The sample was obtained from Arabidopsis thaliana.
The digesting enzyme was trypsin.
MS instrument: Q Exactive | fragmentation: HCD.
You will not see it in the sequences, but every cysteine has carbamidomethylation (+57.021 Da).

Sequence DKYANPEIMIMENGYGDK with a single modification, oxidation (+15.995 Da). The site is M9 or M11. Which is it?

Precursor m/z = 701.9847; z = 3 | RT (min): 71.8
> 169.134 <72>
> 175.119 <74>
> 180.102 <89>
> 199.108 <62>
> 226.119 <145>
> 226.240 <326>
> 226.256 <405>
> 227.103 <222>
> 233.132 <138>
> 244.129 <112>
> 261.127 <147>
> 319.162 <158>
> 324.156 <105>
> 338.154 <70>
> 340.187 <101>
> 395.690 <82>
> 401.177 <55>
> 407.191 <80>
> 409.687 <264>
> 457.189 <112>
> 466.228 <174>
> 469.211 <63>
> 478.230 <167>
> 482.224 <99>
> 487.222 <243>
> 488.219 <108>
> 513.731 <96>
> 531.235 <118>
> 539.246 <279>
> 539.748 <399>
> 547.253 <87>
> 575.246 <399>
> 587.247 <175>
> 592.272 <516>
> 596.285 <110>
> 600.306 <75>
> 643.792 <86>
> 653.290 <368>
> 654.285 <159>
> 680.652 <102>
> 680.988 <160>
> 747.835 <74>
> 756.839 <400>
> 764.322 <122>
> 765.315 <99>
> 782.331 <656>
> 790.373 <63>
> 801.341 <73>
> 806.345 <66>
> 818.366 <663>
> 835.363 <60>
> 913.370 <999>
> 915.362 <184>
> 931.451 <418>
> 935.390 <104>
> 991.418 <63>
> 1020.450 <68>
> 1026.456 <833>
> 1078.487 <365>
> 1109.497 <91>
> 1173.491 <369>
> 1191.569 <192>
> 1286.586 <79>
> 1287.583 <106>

The location is M9: DKYANPEIM[Oxidation]IMENGYGDK. Checked against b9 2+ at 539.748, y8 at 913.370 and y9 at 1026.456: M9 fits, no fit for M11.

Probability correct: 99%
Assignments: b2-H2O at 226.119, b2-NH3 at 227.103, IM[Oxidation]-CO internal at 233.132, b2 at 244.129, IM[Oxidation] internal at 261.127, y3 at 319.162, PEI internal at 340.187, b7-NH3 2+ at 401.177, b3 at 407.191, b7 2+ at 409.687, y8 2+ at 457.189, b8 2+ at 466.228, b4 at 478.230, y4 at 482.224, PEIM[Oxidation] internal at 487.222, IMEN internal at 488.219, y9 2+ at 513.731, b9-NH3 2+ at 531.235, y5 at 539.246, b9 2+ at 539.748, b5-NH3 at 575.246, y10 2+ at 587.247, b5 at 592.272, b10 2+ at 596.285, PEIM[Oxidation]I internal at 600.306, y11 2+ at 643.792, y6 at 653.290, precursor-CH4SO 3+ at 680.652, precursor-CH4SO 3+ M+1 at 680.988, y13-H2O 2+ at 747.835, y13 2+ at 756.839, y7-H2O at 764.322, y7 at 782.331, a7 at 790.373, b7-NH3 at 801.341, b7 at 818.366, y8 at 913.370, b8 at 931.451, y9 at 1026.456, b9 at 1078.487, y10-CH4SO at 1109.497, y10 at 1173.491, b10 at 1191.569, y11 at 1286.586, y11 M+1 at 1287.583